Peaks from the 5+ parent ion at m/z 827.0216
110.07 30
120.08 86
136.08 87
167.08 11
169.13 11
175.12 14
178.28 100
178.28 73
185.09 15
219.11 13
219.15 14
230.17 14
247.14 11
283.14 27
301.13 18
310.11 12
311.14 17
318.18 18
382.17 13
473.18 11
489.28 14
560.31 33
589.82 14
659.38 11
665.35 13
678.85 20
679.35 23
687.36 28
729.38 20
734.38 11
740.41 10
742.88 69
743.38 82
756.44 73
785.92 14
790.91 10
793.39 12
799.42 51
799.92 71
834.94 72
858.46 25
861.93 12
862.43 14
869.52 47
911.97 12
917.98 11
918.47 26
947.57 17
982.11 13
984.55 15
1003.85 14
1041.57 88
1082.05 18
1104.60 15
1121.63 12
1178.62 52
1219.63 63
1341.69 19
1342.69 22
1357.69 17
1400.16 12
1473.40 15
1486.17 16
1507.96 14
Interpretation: RDLTSVSVFVDHQLAPSFYFVAFYYHGDIPVANSLR (99%)
Chemical formula: C194H280N48O53; Theoretical neutral mass: 4130.0690 Da; Error: +0.6 ppm; Matched intensity: 75%; Backbone bonds with an ion: 19 of 35; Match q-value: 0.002; Protein: C4a anaphylatoxin (LOC481722, A0A8P0PB17); Position in protein: 677-712; Observed mass: 4130.072 Da; Residues the ladder does not order: R1-V8, F9-V10, P16-Y19, F20-V21, A22-Y24, N33-L35
Fragment assignments: y10 1041.57, imm. Y 136.08, imm. F 120.08, b13²⁺ 13C 743.38, y7 756.44, b15²⁺ 834.94, b14²⁺ 13C 799.92, b13²⁺ 742.88, b11 1219.63, y11 1178.62, b14²⁺ 799.42, y8 869.52, y5 560.31, imm. H 110.07, internal FY-CO 283.14, b17-NH3²⁺ 918.47, b8 858.46, b12²⁺ 13C 679.35, y12 13C 1342.69, b12²⁺ 678.85, y12 1341.69, internal FVA 318.18, internal YH 301.13, b19²⁺ 1082.05, internal FY 311.14, b10 1104.60, internal PS 185.09, y9 984.55, internal VF-CO 219.15, y4 489.28, y11²⁺ 589.82, y15²⁺ 13C 862.43, y1 175.12, internal AFY 382.17, internal AF 219.11, internal HGD 310.11, y15²⁺ 861.93, internal YHGD 473.18, b17-H2O²⁺ 917.98, y6 659.38, internal PS-H2O 167.08, internal VF 247.14, b14-NH3²⁺ 790.91

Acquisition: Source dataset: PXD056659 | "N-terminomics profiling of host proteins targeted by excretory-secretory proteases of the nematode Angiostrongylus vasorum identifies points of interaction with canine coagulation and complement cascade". Species listed for the study: Canis lupus familiaris and Angiostrongylus vasorum. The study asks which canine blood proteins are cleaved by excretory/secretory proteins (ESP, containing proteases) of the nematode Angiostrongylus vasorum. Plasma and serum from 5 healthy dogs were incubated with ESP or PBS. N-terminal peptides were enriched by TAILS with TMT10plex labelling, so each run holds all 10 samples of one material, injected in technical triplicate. Sample details: material: plasma (citrate); health: healthy; tmt channels: Angiostrongylus vasorum ESP-treated and PBS control, 5 dogs each; extract: post-polymer N-terminal peptides (TAILS). Digestion: trypsin. Instrument: Orbitrap Fusion Lumos, HCD.